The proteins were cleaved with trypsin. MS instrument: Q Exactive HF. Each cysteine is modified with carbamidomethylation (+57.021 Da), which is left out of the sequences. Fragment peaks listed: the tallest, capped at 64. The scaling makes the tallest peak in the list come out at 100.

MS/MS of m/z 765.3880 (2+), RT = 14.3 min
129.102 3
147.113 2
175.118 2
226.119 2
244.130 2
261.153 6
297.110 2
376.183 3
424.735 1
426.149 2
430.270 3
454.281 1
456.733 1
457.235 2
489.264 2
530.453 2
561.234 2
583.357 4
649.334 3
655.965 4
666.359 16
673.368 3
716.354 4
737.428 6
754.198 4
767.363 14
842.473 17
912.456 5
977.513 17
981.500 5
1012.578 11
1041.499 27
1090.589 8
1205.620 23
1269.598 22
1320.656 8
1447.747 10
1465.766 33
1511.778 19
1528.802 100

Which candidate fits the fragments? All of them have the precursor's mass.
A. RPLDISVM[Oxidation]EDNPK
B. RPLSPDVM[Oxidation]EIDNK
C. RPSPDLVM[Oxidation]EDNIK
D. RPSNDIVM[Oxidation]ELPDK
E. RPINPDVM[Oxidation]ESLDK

B, RPLSPDVM[Oxidation]EIDNK.

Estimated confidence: high, 99%
Ions assigned: {"129.102": "y1-H2O", "147.113": "y1", "244.130": "y2-NH3", "261.153": "y2", "376.183": "y3", "454.281": "b4", "456.733": "b8^2", "489.264": "y4", "649.334": "b6-NH3", "666.359": "b6", "912.456": "b8", "1041.499": "b9", "1090.589": "b10-CH4SO", "1205.620": "b11-CH4SO", "1269.598": "b11"}